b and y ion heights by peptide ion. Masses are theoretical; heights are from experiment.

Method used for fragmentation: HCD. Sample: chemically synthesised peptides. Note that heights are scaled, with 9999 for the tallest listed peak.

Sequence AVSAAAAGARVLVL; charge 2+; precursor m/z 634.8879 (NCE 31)
132.102   8359 [y1],
171.113   5073 [b2],
231.170   4030 [y2],
258.145   2387 [b3],
329.182   2090 [b4],
400.219   2986 [b5],
413.730   3581 [b10(2+)],
463.264   1791 [b11(2+)],
471.256   2090 [b6],
519.806   298 [b12(2+)],
542.293   1343 [b7],
599.424   895 [y5],
670.461   1343 [y6],
727.482   9999 [y7],
798.520   9403 [y8],
826.453   1493 [b10],
869.557   9848 [y9],
925.521   3134 [b11],
940.594   5224 [y10],
1011.631   1791 [y11],
1038.605   5522 [b12],
1098.663   4179 [y12],
1137.674   2986 [b13]

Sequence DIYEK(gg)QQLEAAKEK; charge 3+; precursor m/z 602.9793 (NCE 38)
147.113   8598 [y1],
229.118   5800 [b2],
276.155   6098 [y2],
404.250   6000 [y3],
475.287   5200 [y4],
546.325   8798 [y5],
643.857   2099 [y10(2+)],
675.367   9999 [y6],
788.451   6098 [y7],
789.910   2500 [y12(2+)],
916.510   2900 [y8],
1044.568   3300 [y9],
1286.706   1200 [y10]

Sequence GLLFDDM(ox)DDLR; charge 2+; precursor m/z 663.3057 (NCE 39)
171.113   3798 [b2],
175.119   4599 [y1],
284.197   1700 [b3],
288.203   9999 [y2],
403.230   2099 [y3],
518.257   800 [y4],
546.292   200 [b5],
665.292   900 [y5],
780.319   1400 [y6],
895.346   2300 [y7],
1042.415   1400 [y8],
1155.499   200 [y9]

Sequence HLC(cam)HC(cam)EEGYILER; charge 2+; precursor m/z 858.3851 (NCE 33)
175.119   3701 [y1],
251.150   9999 [b2],
304.162   800 [y2],
411.181   1899 [b3],
417.246   1300 [y3],
483.681   100 [b7(2+)],
512.192   800 [b8(2+)],
530.330   900 [y4],
548.240   1000 [b4],
593.724   1100 [b9(2+)],
650.266   400 [b10(2+)],
653.298   3300 [y10(2+)],
693.393   500 [y5],
708.270   600 [b5],
733.314   4699 [y11(2+)],
750.414   3100 [y6],
771.329   100 [b12(2+)],
789.856   2800 [y12(2+)],
837.313   500 [b6],
879.457   2199 [y7],
966.356   600 [b7],
1008.500   3000 [y8],
1023.377   400 [b8],
1168.530   6699 [y9],
1186.440   800 [b9],
1299.525   600 [b10],
1305.589   6201 [y10],
1412.609   300 [b11],
1465.620   9398 [y11],
1541.651   400 [b12],
1578.704   1300 [y12]